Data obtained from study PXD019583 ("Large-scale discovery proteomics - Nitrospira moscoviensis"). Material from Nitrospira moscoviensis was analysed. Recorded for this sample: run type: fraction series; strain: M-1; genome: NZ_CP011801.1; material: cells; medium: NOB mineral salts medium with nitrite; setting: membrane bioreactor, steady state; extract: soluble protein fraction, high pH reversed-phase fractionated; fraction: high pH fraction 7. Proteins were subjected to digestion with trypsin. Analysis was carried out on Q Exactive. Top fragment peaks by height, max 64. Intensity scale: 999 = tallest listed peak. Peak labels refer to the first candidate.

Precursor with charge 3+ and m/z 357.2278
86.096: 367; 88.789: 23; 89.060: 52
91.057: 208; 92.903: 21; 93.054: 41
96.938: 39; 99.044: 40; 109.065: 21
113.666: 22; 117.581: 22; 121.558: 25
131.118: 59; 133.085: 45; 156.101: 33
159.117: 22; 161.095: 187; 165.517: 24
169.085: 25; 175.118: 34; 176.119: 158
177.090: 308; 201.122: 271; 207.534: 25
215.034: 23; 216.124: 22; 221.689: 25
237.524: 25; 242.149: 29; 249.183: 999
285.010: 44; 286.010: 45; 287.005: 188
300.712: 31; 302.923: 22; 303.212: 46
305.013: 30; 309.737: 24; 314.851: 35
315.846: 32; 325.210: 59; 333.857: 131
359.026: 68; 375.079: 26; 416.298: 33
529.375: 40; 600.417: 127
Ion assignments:
| m/z | ion |
|---|---|
| 86.10 | L/I immonium |
| 175.12 | y1 |
| 201.12 | a2 |
| 300.71 | y5++ |
| 303.21 | y2 |
| 416.30 | y3 |
| 529.38 | y4 |
| 600.42 | y5 |
Interpretation: DLLQALLKR
ID confidence: very high, 99%
Other candidates: none found
Modifications: none; Molecular formula: C48H88N14O13; Theoretical neutral mass: 1068.6655 Da; Intensity explained: 23%; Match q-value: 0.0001; Protein match: Putative Guanyl-specific ribonuclease Sa3 (NITMOv2_4608, A0A0K2GJ64); Residues: 63-71; Neutral mass: 1068.662 Da; Stretches of unproven order: D1-Q4